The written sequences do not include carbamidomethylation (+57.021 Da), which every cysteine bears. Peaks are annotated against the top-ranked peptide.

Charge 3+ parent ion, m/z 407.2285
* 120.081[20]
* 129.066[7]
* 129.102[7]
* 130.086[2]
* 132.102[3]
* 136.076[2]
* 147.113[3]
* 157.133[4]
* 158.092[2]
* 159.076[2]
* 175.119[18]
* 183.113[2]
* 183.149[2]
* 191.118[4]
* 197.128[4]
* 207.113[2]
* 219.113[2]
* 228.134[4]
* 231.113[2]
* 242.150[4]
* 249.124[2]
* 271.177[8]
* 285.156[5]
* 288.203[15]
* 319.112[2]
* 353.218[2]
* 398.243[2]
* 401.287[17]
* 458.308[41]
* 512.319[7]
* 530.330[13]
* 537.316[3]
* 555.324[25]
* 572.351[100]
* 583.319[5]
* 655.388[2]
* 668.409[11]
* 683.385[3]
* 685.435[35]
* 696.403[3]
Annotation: y1 +R 175.119 | y2 +L 288.203 | y3 +I 401.287 | y4 +E 530.330 | y1-NH3 158.092 | y2-NH3 271.177 | y4-H2O 512.319 | imm. F 120.081
Top hit: LKDEGFEILR
Match confidence: probable
Lower-ranked matches: none close
Mods: none
Chemical formula: C55H90N14O17
Calculated monoisotopic mass: 1218.6608 Da
Mass error: +2.3 ppm
Neutral mass: 1218.664 Da
Residues whose order the peaks leave open: L1-F6

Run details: Proteolysis was carried out with trypsin. Spectra were acquired on Orbitrap Exploris 480.